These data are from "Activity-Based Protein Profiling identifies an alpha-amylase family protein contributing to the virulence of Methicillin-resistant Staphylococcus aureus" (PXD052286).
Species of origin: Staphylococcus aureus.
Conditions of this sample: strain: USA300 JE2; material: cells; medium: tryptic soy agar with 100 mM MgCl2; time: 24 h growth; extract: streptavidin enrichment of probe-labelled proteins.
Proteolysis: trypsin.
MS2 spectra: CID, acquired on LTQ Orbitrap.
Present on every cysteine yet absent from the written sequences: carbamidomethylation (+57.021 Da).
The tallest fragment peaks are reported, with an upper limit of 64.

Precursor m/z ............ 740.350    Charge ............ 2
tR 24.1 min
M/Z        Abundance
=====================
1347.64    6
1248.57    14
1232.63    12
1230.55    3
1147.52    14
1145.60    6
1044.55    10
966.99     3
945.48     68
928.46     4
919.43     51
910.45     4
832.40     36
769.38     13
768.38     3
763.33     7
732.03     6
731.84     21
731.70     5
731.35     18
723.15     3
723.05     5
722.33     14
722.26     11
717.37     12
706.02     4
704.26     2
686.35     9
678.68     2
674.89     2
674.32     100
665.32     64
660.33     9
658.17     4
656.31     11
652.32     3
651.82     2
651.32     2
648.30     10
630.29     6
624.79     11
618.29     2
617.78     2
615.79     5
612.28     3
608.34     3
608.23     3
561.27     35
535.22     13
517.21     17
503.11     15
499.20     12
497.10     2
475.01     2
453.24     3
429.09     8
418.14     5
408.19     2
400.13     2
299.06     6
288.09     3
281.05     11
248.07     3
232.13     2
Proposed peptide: SCSTVIDRPMTVN
Certainty: 0.99
Elemental formula: C59H102N18O22S2 | Theoretical neutral mass: 1478.6857 Da | Intensity explained: 74% | Bonds covered: 10 of 12 | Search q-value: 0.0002 | Precursor neutral mass: 1478.685 Da | Termini: one end was not made by the enzyme | Order taken from the database: S1-C2, P9-M10
Labelled peaks:
674.32	b12^2
945.48	y8
665.32	b12-H2O^2
919.43	b8
832.40	y7
561.27	y5
731.84	prec-NH3^2
731.35	prec-H2O^2
517.21	b5-H2O
1248.57	b11
1147.52	b10
535.22	b5
717.37	y6
1232.63	y11
624.79	b11^2
1044.55	y9
648.30	b6
763.33	b7
1145.60	y10
630.29	b6-H2O
1347.64	b12
615.79	b11-H2O^2
418.14	b4-H2O
928.46	y8-NH3
248.07	b2
1230.55	b11-H2O
232.13	y2
408.19	y7-NH3^2